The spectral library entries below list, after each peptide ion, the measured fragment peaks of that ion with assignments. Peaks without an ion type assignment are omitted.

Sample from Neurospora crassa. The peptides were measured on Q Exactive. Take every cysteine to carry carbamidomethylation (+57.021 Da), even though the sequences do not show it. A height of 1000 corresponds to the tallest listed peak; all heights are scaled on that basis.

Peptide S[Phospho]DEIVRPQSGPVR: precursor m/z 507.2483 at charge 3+
mass:101.072, intensity:129, id:immonium Q
mass:102.056, intensity:90, id:immonium E
mass:112.087, intensity:254, id:immonium R-NH3
mass:157.109, intensity:79, id:y1-H2O+
mass:158.093, intensity:238, id:y1-NH3+
mass:175.119, intensity:1000, id:y1+
mass:185.056, intensity:157, id:b2-H3PO4+
mass:314.098, intensity:351, id:b3-H3PO4+
mass:370.708, intensity:86, id:y7++
mass:448.758, intensity:157, id:y8++
mass:498.292, intensity:616, id:y9++
mass:554.834, intensity:637, id:y10++
mass:610.348, intensity:151, id:y11-H2O++
mass:619.354, intensity:94, id:y11++
mass:740.407, intensity:233, id:y7+
Match probability: 99%

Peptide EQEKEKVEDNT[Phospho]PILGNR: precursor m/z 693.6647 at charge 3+
mass:101.072, intensity:148, id:immonium Q
mass:102.056, intensity:270, id:a1+
mass:112.087, intensity:181, id:immonium R-NH3
mass:175.119, intensity:730, id:y1+
mass:240.098, intensity:392, id:b2-H2O+
mass:241.082, intensity:99, id:b2-NH3+
mass:258.109, intensity:102, id:b2+
mass:335.206, intensity:120, id:y6++
mass:346.184, intensity:409, id:y3+
mass:376.726, intensity:145, id:y7-H3PO4++
mass:459.269, intensity:626, id:y4+
mass:572.352, intensity:242, id:y5+
mass:626.279, intensity:167, id:b5-H2O+
mass:669.407, intensity:1000, id:y6+
mass:752.447, intensity:219, id:y7-H3PO4+
mass:853.450, intensity:113, id:b7-H2O+
mass:866.478, intensity:107, id:y8-H3PO4+
Match probability: 99%

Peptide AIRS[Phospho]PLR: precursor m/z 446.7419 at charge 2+
mass:112.087, intensity:169, id:immonium R-NH3
mass:157.110, intensity:39, id:y1-H2O+
mass:157.134, intensity:453, id:a2+
mass:158.093, intensity:163, id:y1-NH3+
mass:175.119, intensity:925, id:y1+
mass:183.149, intensity:74, id:int(PL-CO)
mass:185.128, intensity:73, id:b2+
mass:211.145, intensity:68, id:int(PL)
mass:254.157, intensity:48, id:b5-H3PO4++
mass:288.205, intensity:38, id:y2+
mass:341.229, intensity:119, id:b3+
mass:368.233, intensity:52, id:y3-NH3+
mass:385.256, intensity:489, id:y3+
mass:397.754, intensity:1000, id:precursor-H3PO4++
mass:410.252, intensity:365, id:b4-H3PO4+
mass:454.278, intensity:178, id:y4-H3PO4+
mass:507.305, intensity:48, id:b5-H3PO4+
mass:508.230, intensity:53, id:b4+
mass:620.390, intensity:97, id:b6-H3PO4+
Match probability: 99%

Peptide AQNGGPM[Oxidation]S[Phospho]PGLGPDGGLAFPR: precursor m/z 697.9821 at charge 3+
mass:101.072, intensity:414, id:immonium Q
mass:120.081, intensity:648, id:immonium F
mass:175.119, intensity:1000, id:y1+
mass:183.077, intensity:224, id:b2-NH3+
mass:200.103, intensity:337, id:b2+
mass:255.145, intensity:299, id:y2-NH3+
mass:270.109, intensity:388, id:int(GPD)
mass:272.171, intensity:575, id:y2+
mass:419.241, intensity:227, id:y3+
mass:465.247, intensity:267, id:y9++
mass:490.280, intensity:545, id:y4+
mass:660.379, intensity:198, id:y6+
mass:717.407, intensity:762, id:y7+
mass:832.429, intensity:453, id:y8+
mass:929.490, intensity:288, id:y9+
mass:986.510, intensity:567, id:y10+
Match probability: 99%